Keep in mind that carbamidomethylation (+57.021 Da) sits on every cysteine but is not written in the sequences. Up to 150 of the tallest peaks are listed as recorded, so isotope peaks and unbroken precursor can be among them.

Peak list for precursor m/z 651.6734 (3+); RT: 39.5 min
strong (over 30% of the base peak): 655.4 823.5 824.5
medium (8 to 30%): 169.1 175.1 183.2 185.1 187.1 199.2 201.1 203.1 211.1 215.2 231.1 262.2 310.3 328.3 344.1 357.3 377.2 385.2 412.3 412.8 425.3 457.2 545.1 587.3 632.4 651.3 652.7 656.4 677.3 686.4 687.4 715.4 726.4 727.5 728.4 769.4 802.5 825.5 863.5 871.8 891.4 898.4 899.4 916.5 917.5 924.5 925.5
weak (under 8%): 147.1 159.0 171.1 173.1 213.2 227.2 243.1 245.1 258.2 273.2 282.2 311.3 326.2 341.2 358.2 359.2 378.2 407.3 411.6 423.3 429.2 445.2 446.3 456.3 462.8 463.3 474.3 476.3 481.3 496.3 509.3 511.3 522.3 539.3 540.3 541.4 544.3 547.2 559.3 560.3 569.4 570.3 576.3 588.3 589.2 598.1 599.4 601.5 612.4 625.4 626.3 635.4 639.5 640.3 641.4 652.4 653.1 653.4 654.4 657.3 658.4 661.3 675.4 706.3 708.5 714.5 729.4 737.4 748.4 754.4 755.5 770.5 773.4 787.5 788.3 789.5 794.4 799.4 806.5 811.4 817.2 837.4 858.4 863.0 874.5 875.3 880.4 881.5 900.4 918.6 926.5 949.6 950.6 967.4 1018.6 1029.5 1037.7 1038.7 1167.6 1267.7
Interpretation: FNDPIVTEITPAPTFYK
Reliability: confident
Lower-ranked matches: -
Mods: none | Chemical formula: C93H137N19O27 | Calculated monoisotopic mass: 1951.9931 Da | Bond coverage: 13 of 16 | Source protein: Peptide methionine sulfoxide reductase MsrA (msrA, A9A3F9) | Residues: 120-136 | Residues whose order the peaks leave open: F1-N2, P13-F15
Peak assignments:
147.1: y1+
262.2: b2+
310.3: y2+
328.3: y5++
377.2: b3+
412.3: y7++
457.2: y3+ or b4-NH3+
462.8: y8++
474.3: b4+
540.3: y4-H2O+
587.3: b5+
655.4: y5+
656.4: y5+ 13C
686.4: b6+
726.4: y6+
769.4: b7-H2O+
787.5: b7+
823.5: y7+
824.5: y7+ 13C
898.4: b8-H2O+
916.5: b8+
917.5: b8+ 13C
924.5: y8+
925.5: y8+ 13C
1029.5: b9+
1037.7: y9+
1038.7: y9+ 13C
1267.7: y11+

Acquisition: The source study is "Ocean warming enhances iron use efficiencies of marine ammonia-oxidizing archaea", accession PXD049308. Species of origin: Nitrosopumilus maritimus SCM1. The sample: strain: SCM1; material: whole cells; medium: trace metal clean medium with 1 mM ammonia. Digested with trypsin. The experiment used Orbitrap Fusion as its mass spectrometer. Fragment tolerance: 0.5 m/z.